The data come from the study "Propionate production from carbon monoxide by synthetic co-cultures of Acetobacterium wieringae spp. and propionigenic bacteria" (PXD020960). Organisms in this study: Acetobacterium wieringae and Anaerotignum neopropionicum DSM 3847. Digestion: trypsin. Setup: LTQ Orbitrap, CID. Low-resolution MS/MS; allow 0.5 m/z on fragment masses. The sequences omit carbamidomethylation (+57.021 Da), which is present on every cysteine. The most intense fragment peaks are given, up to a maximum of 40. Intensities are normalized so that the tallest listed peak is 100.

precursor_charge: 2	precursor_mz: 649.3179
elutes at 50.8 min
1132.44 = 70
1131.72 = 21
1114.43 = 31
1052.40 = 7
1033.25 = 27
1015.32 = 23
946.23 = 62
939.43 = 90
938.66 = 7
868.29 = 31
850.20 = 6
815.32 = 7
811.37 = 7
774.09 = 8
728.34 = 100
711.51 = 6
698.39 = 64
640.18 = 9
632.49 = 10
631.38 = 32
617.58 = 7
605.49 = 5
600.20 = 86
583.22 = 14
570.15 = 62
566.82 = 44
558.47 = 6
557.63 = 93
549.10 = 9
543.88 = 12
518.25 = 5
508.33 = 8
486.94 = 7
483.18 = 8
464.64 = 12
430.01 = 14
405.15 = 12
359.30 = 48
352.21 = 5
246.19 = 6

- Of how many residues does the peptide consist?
  12 residues in total.

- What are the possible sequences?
  NMIAGLQSMSVF (confidence 99%)

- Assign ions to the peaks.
  352.21: y3, 483.18: y4, 570.15: y5, 698.39: y6, 811.37: y7, 868.29: y8, 939.43: y9, 1052.40: y10, 246.19: b2, 359.30: b3, 430.01: b4, 486.94: b5, 600.20: b6, 728.34: b7, 815.32: b8, 946.23: b9, 1033.25: b10, 1132.44: b11, 850.20: y8-H2O, 583.22: b6-NH3, 1015.32: b10-H2O, 1114.43: b11-H2O, 640.18: prec-H2O(2+)